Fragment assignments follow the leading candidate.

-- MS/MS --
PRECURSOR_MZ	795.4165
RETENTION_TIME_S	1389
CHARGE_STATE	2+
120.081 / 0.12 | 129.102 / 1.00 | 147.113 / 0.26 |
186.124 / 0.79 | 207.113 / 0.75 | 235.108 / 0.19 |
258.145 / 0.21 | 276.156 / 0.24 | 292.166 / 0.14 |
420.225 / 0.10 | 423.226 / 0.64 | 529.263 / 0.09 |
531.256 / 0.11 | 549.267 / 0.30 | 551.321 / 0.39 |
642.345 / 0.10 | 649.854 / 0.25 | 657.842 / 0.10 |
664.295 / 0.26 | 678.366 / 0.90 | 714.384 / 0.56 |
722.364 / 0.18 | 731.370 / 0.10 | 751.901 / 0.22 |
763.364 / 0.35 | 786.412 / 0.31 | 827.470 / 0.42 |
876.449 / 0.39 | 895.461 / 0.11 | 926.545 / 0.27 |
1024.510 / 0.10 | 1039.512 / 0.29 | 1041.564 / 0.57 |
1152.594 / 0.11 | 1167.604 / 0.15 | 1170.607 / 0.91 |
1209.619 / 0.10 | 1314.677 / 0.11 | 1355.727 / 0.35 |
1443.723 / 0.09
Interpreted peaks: 120.08: F immonium, 129.10: y1-H2O, 147.11: y1, 186.12: internal-GK, 207.11: a2, 235.11: b2, 258.15: y2-H2O, 276.16: y2, 292.17: internal-YK, 420.23: b4, 423.23: y3, 531.26: b5-H2O, 549.27: b5, 551.32: y4, 649.85: y10^2, 657.84: b11^2, 664.30: b6, 678.37: y11^2, 714.38: y5, 722.36: b12^2, 751.90: y12^2, 763.36: b7, 786.41: prec-H2O^2, 827.47: y6, 876.45: b8, 926.55: y7, 1039.51: b9, 1041.56: y8, 1152.59: y9-H2O, 1167.60: b10, 1170.61: y9, 1314.68: b11, 1355.73: y11, 1443.72: b12
Top candidate: SFGKEDVIYKFEK
Estimated confidence: confident, 99%
Modifications: none
Formula: C75H112N16O22
Precursor mass error: +3.0 ppm
Cleavages seen: 12 of 12
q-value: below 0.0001
Protein: LL-diaminopimelate aminotransferase (dapL, Q6LX26)

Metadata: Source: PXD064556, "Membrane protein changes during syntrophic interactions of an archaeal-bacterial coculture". The study covers Nitratidesulfovibrio vulgaris str. Hildenborough and Methanococcus maripaludis S2. Experimental condition: treatment: monoculture; material: whole cells; medium: CCMA medium, anaerobic, 37 °C; time: stationary phase. Digested with trypsin. Data were collected with HCD fragmentation on Orbitrap Exploris 480.